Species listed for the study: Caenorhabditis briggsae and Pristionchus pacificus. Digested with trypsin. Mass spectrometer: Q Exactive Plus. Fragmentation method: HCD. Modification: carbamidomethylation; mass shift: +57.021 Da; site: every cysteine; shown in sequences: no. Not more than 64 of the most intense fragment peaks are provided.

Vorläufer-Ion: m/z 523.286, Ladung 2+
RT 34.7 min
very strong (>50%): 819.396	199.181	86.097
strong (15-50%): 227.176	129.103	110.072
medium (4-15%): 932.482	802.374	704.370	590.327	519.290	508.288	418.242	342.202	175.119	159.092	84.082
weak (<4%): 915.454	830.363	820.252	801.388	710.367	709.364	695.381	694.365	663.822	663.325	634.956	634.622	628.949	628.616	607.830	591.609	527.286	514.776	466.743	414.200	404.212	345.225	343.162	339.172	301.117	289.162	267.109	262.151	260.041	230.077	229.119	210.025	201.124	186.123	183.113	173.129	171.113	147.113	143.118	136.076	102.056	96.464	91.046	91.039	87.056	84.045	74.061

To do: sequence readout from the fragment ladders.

Precursor neutral mass is 1044.557 Da (m/z 523.286, charge state 2+).

y ions in order from the C-terminus, measured from water plus a proton (19.018):
y1 175.119: +156.101 = R
y2 262.151: +87.032 = S
y? 418.242: +156.091 = a mass that would fit R, or G + V
y? 519.290: +101.048 = T
y? 590.327: +71.037 = A
y? 704.370: +114.043 = N
y? 819.396: +115.026 = D
y? 932.482: +113.086 = L/I
Last y ion to whole peptide (MH+): 113.08 = L/I

b ions read from the N-terminal end; the starting point is a proton (1.007):
b2 227.176: +226.169 = possibly L/I + L/I
b3 342.202: +115.026 = D
b5 527.286: +185.084 = a mass that would fit A + N, or G + Q

The steps fix LLDNAT(156.091 Da)SR, where a mass stands for residues that they leave open. L stands for leucine or isoleucine, which have the same mass.

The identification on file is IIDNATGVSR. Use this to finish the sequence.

156.091: GV, 156.090 by calculation
Its calculated mass is 1044.556 Da, and the precursor gives 1044.557.

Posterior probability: 0.99
What each peak is:
* 74.061 = immonium T
* 86.097 = immonium L/I
* 87.056 = immonium N
* 175.119 = y1
* 199.181 = a2
* 201.124 = internal ID-28
* 227.176 = b2
* 229.119 = internal ID
* 230.077 = internal DN
* 262.151 = y2
* 301.117 = internal DNA
* 342.202 = b3
* 343.162 = internal IDN
* 414.200 = internal IDNA
* 418.242 = y4
* 466.743 = y9(2+)
* 514.776 = precursor-17(2+)
* 519.290 = y5
* 527.286 = b5
* 590.327 = y6
* 704.370 = y7
* 801.388 = y8-18
* 802.374 = y8-17
* 819.396 = y8
* 915.454 = y9-17
* 932.482 = y9